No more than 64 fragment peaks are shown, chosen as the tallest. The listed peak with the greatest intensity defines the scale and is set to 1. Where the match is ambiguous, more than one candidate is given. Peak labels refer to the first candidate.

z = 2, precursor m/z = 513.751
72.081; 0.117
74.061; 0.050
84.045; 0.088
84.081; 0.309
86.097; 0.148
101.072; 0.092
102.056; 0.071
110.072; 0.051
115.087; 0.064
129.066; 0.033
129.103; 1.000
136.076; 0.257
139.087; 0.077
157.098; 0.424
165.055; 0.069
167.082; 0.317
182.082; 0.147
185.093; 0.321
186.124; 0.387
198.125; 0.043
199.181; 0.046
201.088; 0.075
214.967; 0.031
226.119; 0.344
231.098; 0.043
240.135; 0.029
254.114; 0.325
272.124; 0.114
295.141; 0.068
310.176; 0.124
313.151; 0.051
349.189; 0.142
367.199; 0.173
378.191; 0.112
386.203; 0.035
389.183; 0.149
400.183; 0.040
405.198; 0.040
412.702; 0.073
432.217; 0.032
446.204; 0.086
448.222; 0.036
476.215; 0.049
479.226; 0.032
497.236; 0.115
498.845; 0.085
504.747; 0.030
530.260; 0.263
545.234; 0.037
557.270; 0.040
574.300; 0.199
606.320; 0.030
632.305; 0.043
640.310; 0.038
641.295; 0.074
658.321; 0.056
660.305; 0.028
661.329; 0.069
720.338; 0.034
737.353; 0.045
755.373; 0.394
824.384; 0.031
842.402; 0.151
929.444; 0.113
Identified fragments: 182.08 -> y1 +Y | 310.18 -> y2 +K | 367.20 -> y3 +G | 530.26 -> y4 +Y | 658.32 -> y5 +Q | 755.37 -> y6 +P | 378.19 -> y6^2+ | 842.40 -> y7 +S | 929.44 -> y8 +S | 185.09 -> b2 +PS | 272.12 -> b3 +S | 497.24 -> b5 +PQ | 660.31 -> b6 +Y | 349.19 -> y3-H2O | 641.30 -> y5-NH3 | 412.70 -> y7-H2O^2+ | 167.08 -> b2-H2O | 254.11 -> b3-H2O | 479.23 -> b5-H2O | 157.10 -> a2 | 632.31 -> a6 | 504.75 -> parent-H2O^2+ | 186.12 -> int. GK | 198.13 -> int. PQ-CO | 226.12 -> int. PQ | 295.14 -> int. SPQ-H2O | 313.15 -> int. SPQ | 389.18 -> int. PQY | 400.18 -> int. SSPQ | 446.20 -> int. PQYG | 476.22 -> int. SPQY | 574.30 -> int. PQYGK | 84.05 -> immonium Q-NH3 | 84.08 -> immonium K-NH3 | 101.07 -> immonium Q | 136.08 -> immonium Y
Suggested sequence: PSSPQYGKY
Confidence: 99%
Modified residues: none | Calculated mass: 1025.4818 Da | Backbone bonds with an ion: 8 of 8 | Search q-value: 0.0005 | Neutral mass: 1025.487 Da

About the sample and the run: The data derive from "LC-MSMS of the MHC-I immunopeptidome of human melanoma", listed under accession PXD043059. Sampled organism(s): Homo sapiens. Recorded for this sample: extract: MHC class I immunoprecipitated peptides. Which protease was used? None; the peptides were measured undigested. The instrument in this experiment was orbitrap.